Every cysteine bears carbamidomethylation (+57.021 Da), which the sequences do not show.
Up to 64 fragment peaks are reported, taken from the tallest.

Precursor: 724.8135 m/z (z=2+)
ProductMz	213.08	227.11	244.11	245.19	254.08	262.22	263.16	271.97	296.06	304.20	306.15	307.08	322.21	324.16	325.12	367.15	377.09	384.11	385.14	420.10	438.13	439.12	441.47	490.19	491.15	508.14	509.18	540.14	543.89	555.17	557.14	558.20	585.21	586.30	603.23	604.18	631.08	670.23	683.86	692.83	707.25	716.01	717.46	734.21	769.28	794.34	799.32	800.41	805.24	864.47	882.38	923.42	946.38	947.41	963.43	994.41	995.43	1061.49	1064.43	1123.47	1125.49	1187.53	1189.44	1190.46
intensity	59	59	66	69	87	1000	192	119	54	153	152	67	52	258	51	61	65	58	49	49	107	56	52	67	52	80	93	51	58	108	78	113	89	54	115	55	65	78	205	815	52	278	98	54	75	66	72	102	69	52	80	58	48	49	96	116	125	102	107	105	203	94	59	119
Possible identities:
1. YCMAEYIVDER - very high
PTMs: only the fixed ones
Calculated mass: 1447.6112 Da
Error: +0.9 ppm
Explained intensity: 21%
Backbone bonds with an ion: 5 of 10
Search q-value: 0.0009
Organism: Bacillus subtilis
Observed mass: 1447.612 Da
Stretches of unproven order: Y1-C2, Y6-D9, E10-R11
Fragment annotation: 304.20 y2 | 794.34 y6 | 923.42 y7 | 994.41 y8 | 1125.49 y9 | 324.16 b2 | 306.15 b2-H2O | 508.14 b4-H2O | 800.41 b6-H2O | 296.06 a2 | 716.01 parent-H2O^2

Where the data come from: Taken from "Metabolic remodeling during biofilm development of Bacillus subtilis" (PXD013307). The specimen is from Bacillus subtilis subsp. subtilis NCIB 3610 = ATCC 6051 = DSM 10. Sample conditions: strain: NCIB 3610; material: pellicle biofilm cells; time: 28 h. The digesting enzyme was trypsin. Fragmentation method: HCD. The fragment scans are low resolution (about ±0.5 m/z).